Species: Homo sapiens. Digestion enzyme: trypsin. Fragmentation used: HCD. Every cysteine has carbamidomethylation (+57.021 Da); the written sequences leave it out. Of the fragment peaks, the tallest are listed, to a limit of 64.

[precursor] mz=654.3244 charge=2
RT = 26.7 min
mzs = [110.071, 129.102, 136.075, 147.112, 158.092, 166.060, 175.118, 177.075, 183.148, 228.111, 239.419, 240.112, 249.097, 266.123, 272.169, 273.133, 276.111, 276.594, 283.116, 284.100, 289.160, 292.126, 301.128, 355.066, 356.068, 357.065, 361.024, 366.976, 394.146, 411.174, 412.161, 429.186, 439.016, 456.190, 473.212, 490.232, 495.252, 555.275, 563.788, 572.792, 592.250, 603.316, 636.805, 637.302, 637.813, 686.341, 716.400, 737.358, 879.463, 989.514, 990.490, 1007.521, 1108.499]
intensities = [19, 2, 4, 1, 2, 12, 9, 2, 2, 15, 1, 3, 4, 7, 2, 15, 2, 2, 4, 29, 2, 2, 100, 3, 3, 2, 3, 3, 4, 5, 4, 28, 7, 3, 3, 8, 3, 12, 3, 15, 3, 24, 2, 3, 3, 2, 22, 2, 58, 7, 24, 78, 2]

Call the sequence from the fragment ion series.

Precursor m/z 654.3244 at 2+ works out to 1306.634 Da neutral mass.

For the y series, read from the C-terminus and start from water plus a proton (19.018):
y1 175.118: +156.100 = R
y2 289.160: +114.042 = N
y4 490.232: +201.072 = a mass that would fit N + S
y5 603.316: +113.084 = L/I
y6 716.400: +113.084 = L/I
y7 879.463: +163.063 = Y
y8 1007.521: +128.058 = Q
Between the last y ion and the whole peptide (MH+): 300.12 = a mass that would fit H + Y, or N + W

b ladder (N-terminus first), start = proton (1.007):
b2 301.128: +300.121 = a mass that would fit H + Y, or N + W
b3 429.186: +128.058 = Q
b4 592.250: +163.064 = Y

These singly charged ions give only part of the sequence: [300.121]QYLL[201.072]NR. Mass does not tell L from I, so L stands for either.

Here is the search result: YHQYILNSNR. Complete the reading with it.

300.121: YH, 300.122 by calculation
201.072: NS, 201.075 by calculation
Calculated mass 1306.642 Da; observed 1306.634 Da.

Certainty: near certain
Identified fragments: Imm-H = 110.071, Imm-Y = 136.075, y1-NH3 = 158.092, y1 = 175.118, internal HQ = 266.123, a2 = 273.133, b2-H2O = 283.116, y2 = 289.160, internal QY = 292.126, b2 = 301.128, b3-H2O = 411.174, b3-NH3 = 412.161, b3 = 429.186, y4-NH3 = 473.212, y4 = 490.232, y9-H2O++ = 563.788, y9++ = 572.792, b4 = 592.250, y5 = 603.316, y6 = 716.400, y7 = 879.463, y8-H2O = 989.514, y8-NH3 = 990.490, y8 = 1007.521